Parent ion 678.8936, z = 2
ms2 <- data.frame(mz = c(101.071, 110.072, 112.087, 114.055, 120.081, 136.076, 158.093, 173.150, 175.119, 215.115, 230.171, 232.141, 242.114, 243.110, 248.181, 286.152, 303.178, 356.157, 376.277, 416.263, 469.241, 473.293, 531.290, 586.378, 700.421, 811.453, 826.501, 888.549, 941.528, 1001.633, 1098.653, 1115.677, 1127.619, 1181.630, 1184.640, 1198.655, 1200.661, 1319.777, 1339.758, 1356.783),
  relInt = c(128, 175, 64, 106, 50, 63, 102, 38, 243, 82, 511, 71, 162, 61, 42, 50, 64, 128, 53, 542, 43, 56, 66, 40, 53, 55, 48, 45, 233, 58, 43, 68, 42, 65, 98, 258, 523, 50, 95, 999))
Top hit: (ac)-AQNLK(tmt)DLAGR
Assignment confidence: very high
Backbone bonds with an ion: 9 of 9
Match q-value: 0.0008
Protein match: Prohibitin-2 (PHB2, Q99623)
Location: 2-11
Species: Homo sapiens
Measured neutral mass: 1355.773 Da
Order not shown by the fragments: none
Fragment ions: 175.119 is y1, 232.141 is y2, 303.178 is y3, 416.263 is y4, 531.290 is y5, 888.549 is y6, 1001.633 is y7, 1115.677 is y8, 114.055 is b1, 242.114 is b2, 356.157 is b3, 469.241 is b4, 826.501 is b5, 941.528 is b6, 158.093 is y1-NH3, 215.115 is y2-NH3, 286.152 is y3-NH3, 1098.653 is y8-NH3, 1356.783 is parent, 586.378 is int. LK(tmt)D, 700.421 is int. NLK(tmt)D, 101.071 is Q immonium, 112.087 is R-NH3 immonium, 230.171 is whole tag

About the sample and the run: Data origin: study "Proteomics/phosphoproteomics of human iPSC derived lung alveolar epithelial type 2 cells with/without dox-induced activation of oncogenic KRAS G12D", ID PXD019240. Organism of origin: Homo sapiens. Sample conditions: strain: iPSC line with NKX2-1 GFP and SFTPC tdTomato reporters; material: iPSC-derived alveolar epithelial type 2 cells; genotype: doxycycline-inducible KRAS G12D in AAVS1; extract: whole proteome; tmt mix: doxycycline vs vehicle. Proteolytic enzyme: trypsin. Instrument = Q Exactive HF-X. Where isotope peaks gave a fragment's charge, it was converted to its singly charged m/z.